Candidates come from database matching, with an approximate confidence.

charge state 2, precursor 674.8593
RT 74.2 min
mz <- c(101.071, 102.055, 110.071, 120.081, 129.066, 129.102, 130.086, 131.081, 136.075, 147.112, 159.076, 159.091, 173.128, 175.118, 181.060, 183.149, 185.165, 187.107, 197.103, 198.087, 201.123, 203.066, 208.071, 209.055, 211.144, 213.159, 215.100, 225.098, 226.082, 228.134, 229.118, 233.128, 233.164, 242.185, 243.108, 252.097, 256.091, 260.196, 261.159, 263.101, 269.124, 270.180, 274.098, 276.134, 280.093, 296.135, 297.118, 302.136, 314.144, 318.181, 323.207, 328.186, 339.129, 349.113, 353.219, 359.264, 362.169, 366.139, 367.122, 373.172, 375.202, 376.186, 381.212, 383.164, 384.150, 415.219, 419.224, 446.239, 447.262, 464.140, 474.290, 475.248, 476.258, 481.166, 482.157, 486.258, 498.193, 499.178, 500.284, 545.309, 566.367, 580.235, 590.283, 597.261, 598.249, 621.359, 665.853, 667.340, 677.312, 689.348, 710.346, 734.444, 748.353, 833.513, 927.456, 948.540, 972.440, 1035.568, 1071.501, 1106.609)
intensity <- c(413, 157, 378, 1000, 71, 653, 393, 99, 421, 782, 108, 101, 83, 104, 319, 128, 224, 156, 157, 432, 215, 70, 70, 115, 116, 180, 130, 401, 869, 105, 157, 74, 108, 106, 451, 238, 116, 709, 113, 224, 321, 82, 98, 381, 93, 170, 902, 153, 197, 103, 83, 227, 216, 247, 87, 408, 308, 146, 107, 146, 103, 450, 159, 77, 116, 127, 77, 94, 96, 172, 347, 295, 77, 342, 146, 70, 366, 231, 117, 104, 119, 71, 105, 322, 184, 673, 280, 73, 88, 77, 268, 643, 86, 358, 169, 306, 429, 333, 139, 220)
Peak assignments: a1 at 101.071; imm. F at 120.081; y1-H2O at 129.102; y1-NH3 at 130.086; internal AS-CO at 131.081; y1 at 147.112; internal AS at 159.076; internal VI-CO at 185.165; internal SD at 203.066; internal VI at 213.159; b2-H2O at 225.098; b2-NH3 at 226.082; internal IF-CO at 233.164; y2-H2O at 242.185; b2 at 243.108; y2 at 260.196; internal IF at 261.159; internal FD at 263.101; b3-H2O at 296.135; b3-NH3 at 297.118; internal SDV at 302.136; b3 at 314.144; internal DVI at 328.186; y3 at 359.264; internal FDV at 362.169; internal ASDV at 373.172; internal IFD at 376.186; b4-H2O at 383.164; b4-NH3 at 384.150; internal SDVI at 415.219; y4 at 474.290; b5-H2O at 498.193; b5-NH3 at 499.178; b6-H2O at 597.261; b6-NH3 at 598.249; y5 at 621.359; parent-H2O++ at 665.853; b7-H2O at 710.346; y6 at 734.444; y7 at 833.513; y8 at 948.540; b9-H2O at 972.440; y9 at 1035.568; b10-H2O at 1071.501; y10 at 1106.609
Peptide matches:
#1 QNASDVIFDVLK [0.99]
PTMs: none; Mass error: +0.5 ppm; Cleavages seen: 10 of 11; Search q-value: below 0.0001; Measured neutral mass: 1347.704 Da; Residues the ladder does not order: Q1-N2

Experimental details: Sample source (organism): Drosophila melanogaster. The enzyme used for digestion was trypsin. These are HCD spectra acquired on Q Exactive.